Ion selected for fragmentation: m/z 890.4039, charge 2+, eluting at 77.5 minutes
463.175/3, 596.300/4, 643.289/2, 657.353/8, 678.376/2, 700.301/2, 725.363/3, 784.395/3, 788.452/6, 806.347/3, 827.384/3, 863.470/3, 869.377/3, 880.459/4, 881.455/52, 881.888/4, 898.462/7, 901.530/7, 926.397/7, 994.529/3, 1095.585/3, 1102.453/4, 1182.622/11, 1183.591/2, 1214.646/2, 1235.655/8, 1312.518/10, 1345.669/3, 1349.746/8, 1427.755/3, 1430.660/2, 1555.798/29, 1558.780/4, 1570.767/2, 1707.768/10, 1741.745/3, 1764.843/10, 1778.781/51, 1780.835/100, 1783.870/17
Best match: APWIEQEGPEYW(kyn)DR (0.35)
Measured neutral mass: 1778.793 Da
Labelled peaks:
463.175/3 ?, 596.300/4 ?, 643.289/2 y4, 657.353/8 ?, 678.376/2 ?, 700.301/2 ?, 725.363/3 b6, 784.395/3 ?, 788.452/6 ?, 806.347/3 y12++, 827.384/3 ?, 863.470/3 ?, 869.377/3 y6, 880.459/4 ?, 881.455/52 ?, 881.888/4 parent-NH3++, 898.462/7 ?, 901.530/7 ?, 926.397/7 y7, 994.529/3 ?, 1095.585/3 ?, 1102.453/4 ?, 1182.622/11 ?, 1183.591/2 ?, 1214.646/2 ?, 1235.655/8 ?, 1312.518/10 y10, 1345.669/3 ?, 1349.746/8 ?, 1427.755/3 ?, 1430.660/2 ?, 1555.798/29 ?, 1558.780/4 ?, 1570.767/2 ?, 1707.768/10 ?, 1741.745/3 ?, 1764.843/10 ?, 1778.781/51 ?, 1780.835/100 ?, 1783.870/17 ?

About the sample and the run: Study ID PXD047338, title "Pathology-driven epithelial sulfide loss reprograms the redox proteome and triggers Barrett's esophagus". The sample comes from Homo sapiens. The enzyme used for digestion was trypsin. The measurements were made on timsTOF Pro 2.